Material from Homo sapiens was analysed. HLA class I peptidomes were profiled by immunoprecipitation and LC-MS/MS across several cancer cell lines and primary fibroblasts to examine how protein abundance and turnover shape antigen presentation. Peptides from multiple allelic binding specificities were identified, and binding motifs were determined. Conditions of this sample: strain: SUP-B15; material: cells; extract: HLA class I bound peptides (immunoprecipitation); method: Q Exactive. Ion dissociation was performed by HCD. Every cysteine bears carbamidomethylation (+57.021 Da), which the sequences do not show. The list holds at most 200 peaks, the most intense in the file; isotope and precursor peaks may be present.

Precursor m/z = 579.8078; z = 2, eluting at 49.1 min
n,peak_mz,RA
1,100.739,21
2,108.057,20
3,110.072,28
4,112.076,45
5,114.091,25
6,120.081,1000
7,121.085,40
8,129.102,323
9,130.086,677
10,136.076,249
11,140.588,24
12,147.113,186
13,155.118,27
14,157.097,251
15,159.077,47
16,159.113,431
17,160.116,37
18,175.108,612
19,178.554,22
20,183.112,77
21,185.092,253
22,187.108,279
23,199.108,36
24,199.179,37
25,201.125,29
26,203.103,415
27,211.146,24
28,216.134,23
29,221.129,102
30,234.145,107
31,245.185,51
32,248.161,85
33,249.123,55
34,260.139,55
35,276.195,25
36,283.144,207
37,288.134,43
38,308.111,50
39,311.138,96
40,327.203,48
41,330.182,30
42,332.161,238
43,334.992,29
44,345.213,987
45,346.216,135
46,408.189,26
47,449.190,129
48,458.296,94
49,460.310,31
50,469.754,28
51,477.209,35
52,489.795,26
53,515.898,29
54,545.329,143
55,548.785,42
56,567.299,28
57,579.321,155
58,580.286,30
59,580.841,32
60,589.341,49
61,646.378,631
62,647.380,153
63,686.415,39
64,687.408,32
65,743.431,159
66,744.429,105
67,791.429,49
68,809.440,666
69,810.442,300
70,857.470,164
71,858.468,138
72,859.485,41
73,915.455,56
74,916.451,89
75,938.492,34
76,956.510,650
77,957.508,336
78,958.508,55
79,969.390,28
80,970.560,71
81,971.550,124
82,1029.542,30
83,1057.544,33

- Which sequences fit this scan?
  TTFYTSLPTK - 99%

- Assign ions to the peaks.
  147.113  y1
248.161  y2
345.213  y3
458.296  y4
545.329  y5
646.378  y6
809.440  y7
956.510  y8
203.103  b2
129.102  y1-18
130.086  y1-17
327.203  y3-18
791.429  y7-18
938.492  y8-18
469.754  y8-18^2
185.092  b2-18
332.161  b3-18
175.108  a2
183.112  int. SL-18
199.108  int. PT
201.125  int. SL
211.146  int. LP
221.129  int. TF-28
249.123  int. TF
283.144  int. FY-28
311.138  int. FY
120.081  imm. F
136.076  imm. Y
121.085  imm. F 13C
346.216  y3 13C
647.380  y6 13C
810.442  y7 13C
957.508  y8 13C
958.508  y8 13C2

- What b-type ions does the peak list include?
  b2.

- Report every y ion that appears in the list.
  y1, y2, y3, y4, y5, y6, y7 and y8.

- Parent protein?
  Suppressyn (ERVH48-1, M5A8F1), residues 7 to 16.

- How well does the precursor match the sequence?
  From the calculated m/z, 579.8057, an error of +3.6 ppm follows.